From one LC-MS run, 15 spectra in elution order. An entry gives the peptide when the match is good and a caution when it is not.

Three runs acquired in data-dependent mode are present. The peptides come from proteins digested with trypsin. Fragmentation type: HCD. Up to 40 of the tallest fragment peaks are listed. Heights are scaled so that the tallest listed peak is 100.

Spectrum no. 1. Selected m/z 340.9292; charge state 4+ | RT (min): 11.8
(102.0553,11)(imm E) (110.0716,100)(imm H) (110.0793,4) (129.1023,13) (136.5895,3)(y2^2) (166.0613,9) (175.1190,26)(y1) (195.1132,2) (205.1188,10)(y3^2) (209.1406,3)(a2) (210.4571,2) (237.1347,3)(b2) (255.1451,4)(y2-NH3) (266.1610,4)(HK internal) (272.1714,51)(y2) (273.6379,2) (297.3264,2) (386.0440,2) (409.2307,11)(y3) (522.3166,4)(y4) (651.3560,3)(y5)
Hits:
1. VHKDTEELHPR, confident, 99%
Modifications: none
Elemental formula: C58H93N19O19
Calculated monoisotopic mass: 1359.6895 Da
Order not fixed by the main ion series: V1-H2, K3-E6

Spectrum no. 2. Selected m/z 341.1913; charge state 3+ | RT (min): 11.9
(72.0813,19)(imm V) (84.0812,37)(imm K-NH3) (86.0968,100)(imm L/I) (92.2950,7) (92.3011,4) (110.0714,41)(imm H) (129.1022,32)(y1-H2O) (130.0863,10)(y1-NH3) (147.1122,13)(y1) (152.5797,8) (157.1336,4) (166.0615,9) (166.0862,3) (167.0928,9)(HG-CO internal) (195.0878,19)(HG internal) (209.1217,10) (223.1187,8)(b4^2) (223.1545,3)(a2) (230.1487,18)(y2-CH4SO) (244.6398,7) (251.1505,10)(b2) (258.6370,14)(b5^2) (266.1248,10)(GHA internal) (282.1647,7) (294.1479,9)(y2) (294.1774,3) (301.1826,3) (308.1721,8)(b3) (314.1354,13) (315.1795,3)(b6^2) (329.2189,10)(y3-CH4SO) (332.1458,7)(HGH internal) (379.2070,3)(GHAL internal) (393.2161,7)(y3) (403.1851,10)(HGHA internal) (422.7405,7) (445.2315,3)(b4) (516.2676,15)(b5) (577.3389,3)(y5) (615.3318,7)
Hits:
1. LHGHALVM[Oxidation]K, confident, 99%
Modifications: oxidation on M8
Elemental formula: C45H76N14O11S
Calculated monoisotopic mass: 1020.5539 Da
Order not fixed by the main ion series: L1-H2

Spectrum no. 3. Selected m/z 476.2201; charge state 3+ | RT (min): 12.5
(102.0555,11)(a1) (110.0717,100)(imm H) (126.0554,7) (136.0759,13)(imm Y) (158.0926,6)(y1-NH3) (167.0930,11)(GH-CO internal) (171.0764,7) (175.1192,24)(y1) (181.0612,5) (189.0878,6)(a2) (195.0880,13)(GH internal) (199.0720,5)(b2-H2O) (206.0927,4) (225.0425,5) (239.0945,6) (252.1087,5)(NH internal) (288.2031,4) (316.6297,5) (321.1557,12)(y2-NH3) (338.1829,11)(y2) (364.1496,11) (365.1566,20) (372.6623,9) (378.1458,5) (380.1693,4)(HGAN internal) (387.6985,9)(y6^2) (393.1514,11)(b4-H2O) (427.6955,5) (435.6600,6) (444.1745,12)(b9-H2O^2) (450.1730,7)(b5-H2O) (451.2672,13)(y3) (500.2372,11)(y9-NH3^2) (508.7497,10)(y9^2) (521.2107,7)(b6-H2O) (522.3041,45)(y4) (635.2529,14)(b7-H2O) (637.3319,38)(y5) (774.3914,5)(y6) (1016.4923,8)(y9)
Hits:
1. ESGHGANHDALYR, confident, 99%
Modifications: none
Elemental formula: C59H87N21O21
Calculated monoisotopic mass: 1425.6385 Da
Order not fixed by the main ion series: E1-H4, G5-N7

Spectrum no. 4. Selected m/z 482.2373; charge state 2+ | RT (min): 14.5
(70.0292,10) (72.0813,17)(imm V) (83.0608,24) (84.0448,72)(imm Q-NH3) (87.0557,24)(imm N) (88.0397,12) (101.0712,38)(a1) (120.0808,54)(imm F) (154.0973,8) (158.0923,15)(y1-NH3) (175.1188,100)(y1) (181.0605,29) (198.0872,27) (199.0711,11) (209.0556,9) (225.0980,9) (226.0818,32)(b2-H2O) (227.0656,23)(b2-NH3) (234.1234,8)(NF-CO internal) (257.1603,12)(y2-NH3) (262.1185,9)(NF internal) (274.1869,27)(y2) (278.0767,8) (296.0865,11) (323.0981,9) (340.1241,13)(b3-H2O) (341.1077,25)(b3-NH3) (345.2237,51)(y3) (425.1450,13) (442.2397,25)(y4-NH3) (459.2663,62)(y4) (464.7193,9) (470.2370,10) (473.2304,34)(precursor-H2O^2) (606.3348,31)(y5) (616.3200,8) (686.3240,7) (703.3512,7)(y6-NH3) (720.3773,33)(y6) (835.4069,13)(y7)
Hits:
1. QN[Deamidated]NFNAVR, probable, 95%
Modifications: deamidation on N2
Elemental formula: C40H62N14O14
Calculated monoisotopic mass: 962.4570 Da
Order not fixed by the main ion series: none

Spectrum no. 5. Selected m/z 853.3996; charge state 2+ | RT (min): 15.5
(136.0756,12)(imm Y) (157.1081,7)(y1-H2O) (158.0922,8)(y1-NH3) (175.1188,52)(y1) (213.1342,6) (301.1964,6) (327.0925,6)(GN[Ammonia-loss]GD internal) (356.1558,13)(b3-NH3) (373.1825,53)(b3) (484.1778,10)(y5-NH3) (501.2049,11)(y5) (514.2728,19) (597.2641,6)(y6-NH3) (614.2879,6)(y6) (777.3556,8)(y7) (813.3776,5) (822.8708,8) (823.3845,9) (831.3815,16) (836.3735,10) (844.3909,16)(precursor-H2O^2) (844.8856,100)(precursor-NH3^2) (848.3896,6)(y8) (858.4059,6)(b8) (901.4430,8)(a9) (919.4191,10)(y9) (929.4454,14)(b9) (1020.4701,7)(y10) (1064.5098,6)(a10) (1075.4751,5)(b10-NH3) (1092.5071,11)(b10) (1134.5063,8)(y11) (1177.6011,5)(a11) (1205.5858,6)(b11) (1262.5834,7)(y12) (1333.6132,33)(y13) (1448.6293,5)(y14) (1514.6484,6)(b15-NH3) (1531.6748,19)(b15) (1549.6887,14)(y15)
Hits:
1. RTDAQNTAAYIGN[Ammonia-loss]GDR, likely, 70%
2. another sequence or form, unlikely, 30%

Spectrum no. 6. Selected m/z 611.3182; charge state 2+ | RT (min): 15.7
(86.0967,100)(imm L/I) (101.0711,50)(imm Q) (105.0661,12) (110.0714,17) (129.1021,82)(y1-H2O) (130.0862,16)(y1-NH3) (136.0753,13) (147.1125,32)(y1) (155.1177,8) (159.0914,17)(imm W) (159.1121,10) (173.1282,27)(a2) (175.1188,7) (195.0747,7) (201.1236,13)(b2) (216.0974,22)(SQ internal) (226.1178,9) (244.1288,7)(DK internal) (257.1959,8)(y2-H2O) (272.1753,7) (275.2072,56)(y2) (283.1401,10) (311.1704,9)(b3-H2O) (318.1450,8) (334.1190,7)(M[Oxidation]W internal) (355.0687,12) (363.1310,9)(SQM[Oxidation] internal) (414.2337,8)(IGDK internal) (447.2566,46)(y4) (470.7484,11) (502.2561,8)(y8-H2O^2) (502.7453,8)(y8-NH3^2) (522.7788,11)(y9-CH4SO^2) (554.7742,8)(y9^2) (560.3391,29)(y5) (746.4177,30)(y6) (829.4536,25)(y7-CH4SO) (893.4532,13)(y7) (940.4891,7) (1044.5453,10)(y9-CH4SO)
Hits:
1. LSQM[Oxidation]WIGDKK, confident, 99%
Modifications: oxidation on M4
Elemental formula: C54H88N14O16S
Calculated monoisotopic mass: 1220.6223 Da
Order not fixed by the main ion series: G7-D8

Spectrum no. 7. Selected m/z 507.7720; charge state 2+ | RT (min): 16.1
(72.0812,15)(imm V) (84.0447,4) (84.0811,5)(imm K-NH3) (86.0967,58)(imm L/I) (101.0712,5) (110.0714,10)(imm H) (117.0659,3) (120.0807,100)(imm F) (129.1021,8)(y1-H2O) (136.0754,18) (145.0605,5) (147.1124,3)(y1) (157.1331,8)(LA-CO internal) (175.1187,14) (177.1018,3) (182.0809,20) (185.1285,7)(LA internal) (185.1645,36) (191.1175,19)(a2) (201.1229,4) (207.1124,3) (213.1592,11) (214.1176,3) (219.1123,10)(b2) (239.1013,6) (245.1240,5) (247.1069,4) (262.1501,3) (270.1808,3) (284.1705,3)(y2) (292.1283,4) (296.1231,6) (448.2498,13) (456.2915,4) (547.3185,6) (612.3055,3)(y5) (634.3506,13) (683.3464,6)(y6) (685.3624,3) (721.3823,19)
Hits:
1. AFLAVDNHK, possible, 60%
2. another sequence or form, possible, 40%

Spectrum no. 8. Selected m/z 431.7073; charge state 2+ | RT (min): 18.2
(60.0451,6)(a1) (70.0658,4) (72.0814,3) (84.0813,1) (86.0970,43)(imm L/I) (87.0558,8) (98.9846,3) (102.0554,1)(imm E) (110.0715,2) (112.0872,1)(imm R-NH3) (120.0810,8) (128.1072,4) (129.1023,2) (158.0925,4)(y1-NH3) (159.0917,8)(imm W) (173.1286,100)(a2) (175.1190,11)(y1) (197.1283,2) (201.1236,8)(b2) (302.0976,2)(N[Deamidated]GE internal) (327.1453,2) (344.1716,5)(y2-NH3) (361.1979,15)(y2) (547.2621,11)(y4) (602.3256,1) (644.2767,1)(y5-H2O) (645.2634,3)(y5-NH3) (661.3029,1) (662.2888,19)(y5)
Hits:
1. SLN[Deamidated]GEWR, confident, 98%
Modifications: deamidation on N3
Elemental formula: C37H55N11O13
Calculated monoisotopic mass: 861.3981 Da
Order not fixed by the main ion series: S1-L2, G4-E5

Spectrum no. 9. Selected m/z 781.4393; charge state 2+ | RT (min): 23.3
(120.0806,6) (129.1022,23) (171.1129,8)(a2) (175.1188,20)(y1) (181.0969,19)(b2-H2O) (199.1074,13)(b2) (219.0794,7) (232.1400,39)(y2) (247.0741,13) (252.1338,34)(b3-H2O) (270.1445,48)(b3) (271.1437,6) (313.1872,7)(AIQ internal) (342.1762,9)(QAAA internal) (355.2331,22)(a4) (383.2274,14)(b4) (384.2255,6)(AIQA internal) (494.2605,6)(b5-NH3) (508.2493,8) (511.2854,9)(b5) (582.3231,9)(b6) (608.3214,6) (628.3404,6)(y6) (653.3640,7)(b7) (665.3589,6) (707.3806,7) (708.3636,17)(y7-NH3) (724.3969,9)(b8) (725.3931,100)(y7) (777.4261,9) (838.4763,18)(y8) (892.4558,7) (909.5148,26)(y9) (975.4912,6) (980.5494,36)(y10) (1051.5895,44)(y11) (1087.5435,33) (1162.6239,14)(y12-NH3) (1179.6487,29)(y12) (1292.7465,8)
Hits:
1. PTAIQAAAIPPALDGR, confident, 99%
Modifications: none
Elemental formula: C69H116N20O21
Calculated monoisotopic mass: 1560.8624 Da
Order not fixed by the main ion series: P1-T2, P11-D14

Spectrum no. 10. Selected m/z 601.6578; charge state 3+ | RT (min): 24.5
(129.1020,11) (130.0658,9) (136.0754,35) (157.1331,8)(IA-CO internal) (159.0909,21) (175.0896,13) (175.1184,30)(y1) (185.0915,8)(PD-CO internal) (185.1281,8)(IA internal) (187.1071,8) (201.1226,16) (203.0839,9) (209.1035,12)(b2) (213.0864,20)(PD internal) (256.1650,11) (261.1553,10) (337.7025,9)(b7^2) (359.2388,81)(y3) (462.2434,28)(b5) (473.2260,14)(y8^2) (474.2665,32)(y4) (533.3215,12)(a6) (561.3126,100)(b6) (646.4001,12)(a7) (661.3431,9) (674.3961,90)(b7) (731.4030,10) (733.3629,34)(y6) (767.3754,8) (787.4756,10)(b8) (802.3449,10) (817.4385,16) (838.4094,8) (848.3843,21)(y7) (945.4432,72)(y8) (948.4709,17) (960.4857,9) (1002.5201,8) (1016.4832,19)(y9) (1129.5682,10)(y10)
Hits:
1. HAGPVVLIAPDMQN[Deamidated]ALR, confident, 99%
Modifications: deamidation on N14
Elemental formula: C79H131N23O23S
Calculated monoisotopic mass: 1801.9509 Da
Order not fixed by the main ion series: H1-A2, G3-V5, M12-Q13, A15-L16

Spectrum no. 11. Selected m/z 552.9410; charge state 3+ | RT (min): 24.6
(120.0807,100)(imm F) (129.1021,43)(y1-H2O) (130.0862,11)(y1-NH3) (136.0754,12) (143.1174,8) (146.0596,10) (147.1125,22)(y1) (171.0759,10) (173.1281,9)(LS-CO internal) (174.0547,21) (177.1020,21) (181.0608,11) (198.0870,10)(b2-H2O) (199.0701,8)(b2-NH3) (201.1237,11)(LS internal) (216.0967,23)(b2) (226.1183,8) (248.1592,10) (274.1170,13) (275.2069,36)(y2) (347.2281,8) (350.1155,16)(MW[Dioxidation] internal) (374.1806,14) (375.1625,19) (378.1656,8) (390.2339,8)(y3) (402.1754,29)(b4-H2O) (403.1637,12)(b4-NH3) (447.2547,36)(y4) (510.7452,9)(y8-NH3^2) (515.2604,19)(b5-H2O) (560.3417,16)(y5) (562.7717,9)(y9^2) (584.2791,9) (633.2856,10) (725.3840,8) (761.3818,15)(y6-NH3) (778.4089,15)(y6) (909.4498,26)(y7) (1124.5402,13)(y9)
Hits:
1. QSGFLSQMW[Dioxidation]IGDKK, probable, 90%
Modifications: dioxidation on W9
Elemental formula: C73H113N19O23S
Calculated monoisotopic mass: 1655.7977 Da
Order not fixed by the main ion series: Q1-S2, G3-L5, S6-Q7

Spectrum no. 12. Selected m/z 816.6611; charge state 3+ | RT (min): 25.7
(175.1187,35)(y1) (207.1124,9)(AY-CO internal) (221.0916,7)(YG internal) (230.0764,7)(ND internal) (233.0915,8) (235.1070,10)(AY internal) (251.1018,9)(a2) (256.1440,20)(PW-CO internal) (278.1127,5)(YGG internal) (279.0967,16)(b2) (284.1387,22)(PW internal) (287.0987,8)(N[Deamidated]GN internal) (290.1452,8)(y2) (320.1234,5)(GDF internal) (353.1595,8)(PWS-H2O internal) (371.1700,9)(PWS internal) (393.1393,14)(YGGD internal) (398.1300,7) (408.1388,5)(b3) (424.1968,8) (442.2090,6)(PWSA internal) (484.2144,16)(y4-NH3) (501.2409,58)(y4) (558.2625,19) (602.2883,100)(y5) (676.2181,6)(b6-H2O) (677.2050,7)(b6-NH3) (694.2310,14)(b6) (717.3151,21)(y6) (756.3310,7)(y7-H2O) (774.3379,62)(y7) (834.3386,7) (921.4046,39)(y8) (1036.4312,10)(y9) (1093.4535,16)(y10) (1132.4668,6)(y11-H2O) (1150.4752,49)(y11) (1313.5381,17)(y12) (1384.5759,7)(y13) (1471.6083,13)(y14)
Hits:
1. YDEN[Deamidated]GNPWSAYGGDFGDTPNDR, likely, 80%
2. YDENGN[Deamidated]PWSAYGGDFGDTPNDR, unlikely, 20%
The doubt is over which residue is modified.

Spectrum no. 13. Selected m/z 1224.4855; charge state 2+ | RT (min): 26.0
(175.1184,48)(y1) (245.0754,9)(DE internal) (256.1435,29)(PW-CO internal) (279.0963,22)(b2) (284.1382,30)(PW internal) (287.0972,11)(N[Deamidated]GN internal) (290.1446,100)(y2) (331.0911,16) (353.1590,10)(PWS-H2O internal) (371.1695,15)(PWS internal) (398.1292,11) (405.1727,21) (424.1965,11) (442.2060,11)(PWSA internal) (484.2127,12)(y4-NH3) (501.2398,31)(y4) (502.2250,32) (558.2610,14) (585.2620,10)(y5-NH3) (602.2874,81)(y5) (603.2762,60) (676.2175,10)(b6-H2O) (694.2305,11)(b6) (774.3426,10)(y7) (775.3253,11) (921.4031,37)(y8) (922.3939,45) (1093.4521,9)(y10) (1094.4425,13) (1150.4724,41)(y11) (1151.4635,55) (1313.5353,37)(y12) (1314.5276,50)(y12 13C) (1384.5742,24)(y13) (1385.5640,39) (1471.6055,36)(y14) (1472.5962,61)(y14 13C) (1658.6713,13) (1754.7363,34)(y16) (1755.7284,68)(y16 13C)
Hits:
1. YDEN[Deamidated]GNPWSAYGGDFGDTPNDR, likely, 70%
2. YDENGN[Deamidated]PWSAYGGDFGDTPNDR, unlikely, 15%
3. YDENGNPWSAYGGDFGDTPN[Deamidated]DR, unlikely, 10%
The doubt is over which residue is modified.

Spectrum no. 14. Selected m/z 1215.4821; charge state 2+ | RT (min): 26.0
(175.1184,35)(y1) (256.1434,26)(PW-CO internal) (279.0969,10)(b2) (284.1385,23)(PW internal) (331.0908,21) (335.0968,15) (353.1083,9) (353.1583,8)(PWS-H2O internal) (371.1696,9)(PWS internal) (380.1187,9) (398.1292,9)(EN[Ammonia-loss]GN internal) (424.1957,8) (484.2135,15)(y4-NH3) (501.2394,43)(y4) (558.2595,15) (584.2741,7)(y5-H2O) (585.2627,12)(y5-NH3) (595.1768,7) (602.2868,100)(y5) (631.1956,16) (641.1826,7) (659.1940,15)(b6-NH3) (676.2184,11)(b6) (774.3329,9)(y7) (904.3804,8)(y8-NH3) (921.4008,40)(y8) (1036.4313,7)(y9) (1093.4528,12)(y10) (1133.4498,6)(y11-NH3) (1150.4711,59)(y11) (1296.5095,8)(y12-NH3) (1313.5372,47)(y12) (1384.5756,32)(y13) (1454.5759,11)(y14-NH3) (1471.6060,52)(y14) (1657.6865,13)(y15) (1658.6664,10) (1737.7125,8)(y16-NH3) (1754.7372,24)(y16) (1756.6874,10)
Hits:
1. YDEN[Ammonia-loss]GNPWSAYGGDFGDTPNDR, unlikely, 35%
2. YDENGN[Ammonia-loss]PWSAYGGDFGDTPNDR, unlikely, 35%
3. another sequence or form, unlikely, 30%
The doubt is over which residue is modified.

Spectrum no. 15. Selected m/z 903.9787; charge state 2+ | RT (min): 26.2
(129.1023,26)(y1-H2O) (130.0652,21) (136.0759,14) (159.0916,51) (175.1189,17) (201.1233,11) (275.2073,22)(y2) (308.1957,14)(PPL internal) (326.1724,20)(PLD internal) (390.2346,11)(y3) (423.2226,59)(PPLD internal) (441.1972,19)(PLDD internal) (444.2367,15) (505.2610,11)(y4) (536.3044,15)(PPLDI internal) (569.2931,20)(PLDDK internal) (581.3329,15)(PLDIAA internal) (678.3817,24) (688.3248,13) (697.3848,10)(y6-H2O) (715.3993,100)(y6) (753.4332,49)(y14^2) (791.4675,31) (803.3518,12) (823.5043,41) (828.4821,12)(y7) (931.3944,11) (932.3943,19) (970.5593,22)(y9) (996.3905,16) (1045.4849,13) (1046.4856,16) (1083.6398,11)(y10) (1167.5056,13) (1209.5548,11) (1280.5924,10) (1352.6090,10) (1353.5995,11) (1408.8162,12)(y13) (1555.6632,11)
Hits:
1. N[Deamidated]GEPPLDIAAIPLDDKK, probable, 95%
Modifications: deamidation on N1
Elemental formula: C80H131N19O28
Calculated monoisotopic mass: 1805.9411 Da
Order not fixed by the main ion series: N1-E3, P5-D7, P12-L13